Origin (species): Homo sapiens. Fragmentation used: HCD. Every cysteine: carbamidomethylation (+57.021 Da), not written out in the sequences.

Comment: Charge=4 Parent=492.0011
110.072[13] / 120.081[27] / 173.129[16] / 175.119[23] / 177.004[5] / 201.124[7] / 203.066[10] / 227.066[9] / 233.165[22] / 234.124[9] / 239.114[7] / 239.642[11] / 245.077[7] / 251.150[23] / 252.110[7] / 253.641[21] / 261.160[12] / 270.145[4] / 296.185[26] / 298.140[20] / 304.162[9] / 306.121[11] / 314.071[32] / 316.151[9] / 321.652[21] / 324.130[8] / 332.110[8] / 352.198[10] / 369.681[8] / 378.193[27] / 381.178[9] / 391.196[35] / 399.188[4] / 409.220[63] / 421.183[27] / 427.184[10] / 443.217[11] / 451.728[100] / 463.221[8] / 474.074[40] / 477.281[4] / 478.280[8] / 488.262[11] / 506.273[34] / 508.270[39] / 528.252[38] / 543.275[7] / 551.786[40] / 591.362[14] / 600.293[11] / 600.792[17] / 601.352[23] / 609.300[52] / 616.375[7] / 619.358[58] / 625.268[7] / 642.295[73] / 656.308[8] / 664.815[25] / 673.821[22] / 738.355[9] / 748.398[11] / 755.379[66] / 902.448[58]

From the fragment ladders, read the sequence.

Precursor neutral mass is 1963.975 Da (m/z 492.0011, charge state 4+).

y series, C-terminal residue first, counted from water plus a proton (19.018):
y1 175.119: +156.101 = R
y2 304.162: +129.043 = E
y3 391.196: +87.034 = S
y4 528.252: +137.056 = H
y5 642.295: +114.043 = N
y6 755.379: +113.084 = L/I
y7 902.448: +147.069 = F
Taking the last y ion from MH+ leaves 1062.53 = an unread stretch

b fragments, read from the N-terminus, starting with one proton (1.007):
b2 251.150: +250.143 = a gap that fits H + L/I (order open)
b3 352.198: +101.048 = T
b4 409.220: +57.022 = G
b5 506.273: +97.053 = P
b6 619.358: +113.085 = L/I
b7 748.398: +129.040 = E

Given the precursor mass, the b ion at 748.398 and the y ion at 902.448 break bonds that are 315.14 apart: an unread stretch

Putting the steps together: [250.143]TGPLE[315.14]FLNHSER. This is not a full sequence. L is written for L/I.

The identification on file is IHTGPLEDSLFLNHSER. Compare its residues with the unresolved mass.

Gap 250.143 -> IH (250.143)
Gap 315.14 -> DSL (315.143)
Whole peptide: calculated 1963.975 Da, measured 1963.975.

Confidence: secure
What each peak is: imm(H) at 110.07; imm(F) at 120.08; int SL-CO at 173.13; y1 at 175.12; int SL at 201.12; int DS at 203.07; int ED-H2O at 227.07; int LF-CO at 233.17; int HT at 239.11; int ED at 245.08; b2 at 251.15; int NH at 252.11; b5²⁺ at 253.64; int LF at 261.16; int DSL-H2O at 298.14; y2 at 304.16; int DSL at 316.15; y5²⁺ at 321.65; int EDS at 332.11; b3 at 352.20; y6-NH3²⁺ at 369.68; y6²⁺ at 378.19; y3 at 391.20; b4 at 409.22; y7-NH3²⁺ at 443.22; y7²⁺ at 451.73; int DSLF at 463.22; a5 at 478.28; b5-H2O at 488.26; b5 at 506.27; y8²⁺ at 508.27; y4 at 528.25; y9-NH3²⁺ at 543.28; y9²⁺ at 551.79; a6 at 591.36; y10-H2O²⁺ at 600.29; y10-NH3²⁺ at 600.79; b6-H2O at 601.35; y10²⁺ at 609.30; b6 at 619.36; y5-NH3 at 625.27; y5 at 642.30; y11-H2O²⁺ at 664.82; y11²⁺ at 673.82; y6-NH3 at 738.36; b7 at 748.40; y6 at 755.38; y7 at 902.45